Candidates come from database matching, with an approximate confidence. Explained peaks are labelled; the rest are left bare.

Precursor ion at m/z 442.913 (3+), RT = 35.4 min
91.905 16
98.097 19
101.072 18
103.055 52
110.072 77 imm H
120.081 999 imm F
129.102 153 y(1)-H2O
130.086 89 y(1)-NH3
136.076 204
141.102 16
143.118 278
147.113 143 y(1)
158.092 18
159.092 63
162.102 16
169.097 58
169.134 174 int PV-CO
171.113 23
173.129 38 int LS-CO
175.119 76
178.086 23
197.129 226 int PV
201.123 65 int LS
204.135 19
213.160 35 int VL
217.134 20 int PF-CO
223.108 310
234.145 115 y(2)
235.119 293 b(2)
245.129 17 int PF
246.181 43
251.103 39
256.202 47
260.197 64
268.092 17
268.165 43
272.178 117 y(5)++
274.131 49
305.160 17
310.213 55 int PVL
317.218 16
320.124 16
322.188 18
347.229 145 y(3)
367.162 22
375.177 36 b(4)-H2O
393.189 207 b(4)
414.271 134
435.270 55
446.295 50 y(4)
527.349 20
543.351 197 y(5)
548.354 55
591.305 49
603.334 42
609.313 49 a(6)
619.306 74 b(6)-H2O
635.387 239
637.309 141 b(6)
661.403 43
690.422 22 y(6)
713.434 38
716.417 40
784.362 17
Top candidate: HPTGPFFPVLSK - 99%
Modified residues: none
Formula: C65H95N15O15
Calculated monoisotopic mass: 1325.7132 Da
Bond coverage: 8 of 11
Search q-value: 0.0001
Protein match: G patch domain-containing protein 8 (GPATCH8, Q9UKJ3)
Residues: 532-543
Taxon: Homo sapiens
Observed mass: 1325.717 Da

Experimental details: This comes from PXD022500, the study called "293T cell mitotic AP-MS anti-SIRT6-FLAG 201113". The sample analysed here came from Homo sapiens. The proteins underwent trypsin digestion. The mass spectrometer used was Q Exactive HF, with HCD as the fragmentation method.